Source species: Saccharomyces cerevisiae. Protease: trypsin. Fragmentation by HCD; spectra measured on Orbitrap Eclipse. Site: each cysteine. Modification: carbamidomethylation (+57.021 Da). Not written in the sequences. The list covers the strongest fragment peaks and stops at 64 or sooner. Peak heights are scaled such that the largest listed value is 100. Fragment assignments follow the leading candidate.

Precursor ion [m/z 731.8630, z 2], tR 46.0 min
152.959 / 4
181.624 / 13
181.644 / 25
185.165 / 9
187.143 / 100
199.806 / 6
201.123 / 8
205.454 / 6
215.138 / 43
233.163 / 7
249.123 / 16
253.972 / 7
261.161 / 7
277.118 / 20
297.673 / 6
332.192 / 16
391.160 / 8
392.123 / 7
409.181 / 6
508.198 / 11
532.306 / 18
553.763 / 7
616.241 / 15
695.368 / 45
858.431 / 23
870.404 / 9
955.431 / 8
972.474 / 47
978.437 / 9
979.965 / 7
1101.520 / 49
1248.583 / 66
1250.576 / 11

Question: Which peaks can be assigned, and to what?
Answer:
m/z 332.192: y3 +GQK
m/z 532.306: y5 +SL
m/z 695.368: y6 +Y
m/z 858.431: y7 +Y
m/z 972.474: y8 +N
m/z 1101.520: y9 +E
m/z 1248.583: y10 +F
m/z 215.138: b2 +TL
m/z 187.143: a2
m/z 201.123: int(SL)
m/z 249.123: int(FE-CO)
m/z 277.118: int(FE)
m/z 391.160: int(FEN)

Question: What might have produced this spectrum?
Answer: TLFENYYSLGQK
Confidence: high, 99%
Also possible: -

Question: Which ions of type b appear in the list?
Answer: b2.

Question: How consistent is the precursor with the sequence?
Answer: Computed m/z 731.8643, giving -1.7 ppm error.